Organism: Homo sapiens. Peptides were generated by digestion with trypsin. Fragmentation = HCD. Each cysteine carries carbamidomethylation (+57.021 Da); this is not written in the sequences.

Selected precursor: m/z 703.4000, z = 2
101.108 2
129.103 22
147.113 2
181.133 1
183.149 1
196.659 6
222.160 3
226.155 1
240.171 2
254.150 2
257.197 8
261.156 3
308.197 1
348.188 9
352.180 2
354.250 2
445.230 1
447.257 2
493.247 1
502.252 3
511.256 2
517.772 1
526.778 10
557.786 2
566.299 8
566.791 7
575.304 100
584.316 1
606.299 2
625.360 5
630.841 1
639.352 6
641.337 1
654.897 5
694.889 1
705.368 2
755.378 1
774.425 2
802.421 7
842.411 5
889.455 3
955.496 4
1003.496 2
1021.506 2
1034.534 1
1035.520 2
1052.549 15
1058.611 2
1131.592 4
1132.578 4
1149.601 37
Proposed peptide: KKPPLSNGHVSNK (confidence 0.99)
PTMs: none | Calculated monoisotopic mass: 1404.7837 Da | Bond coverage: 12 of 12 | From protein: Integrator complex subunit 15 (INTS15, Q96N11) | Measured neutral mass: 1404.785 Da
Peak identities:
| m/z | ion |
|---|---|
| 147.11 | y1 |
| 261.16 | y2 |
| 348.19 | y3 |
| 447.26 | y4 |
| 584.32 | y5 |
| 641.34 | y6 |
| 755.38 | y7 |
| 842.41 | y8 |
| 955.50 | y9 |
| 1052.55 | y10 |
| 526.78 | y10(2+) |
| 1149.60 | y11 |
| 575.30 | y11(2+) |
| 639.35 | y12(2+) |
| 257.20 | b2 |
| 354.25 | b3 |
| 1058.61 | b10 |
| 129.10 | y1-18 |
| 566.30 | y5-18 |
| 1034.53 | y10-18 |
| 1035.52 | y10-17 |
| 517.77 | y10-18(2+) |
| 1131.59 | y11-18 |
| 1132.58 | y11-17 |
| 566.79 | y11-17(2+) |
| 630.84 | y12-17(2+) |
| 240.17 | b2-17 |
| 101.11 | a1 |
| 694.89 | parent-17(2+) |
| 226.16 | internal-KP |
| 308.20 | internal-PPL |
| 606.30 | internal-PLSNGH |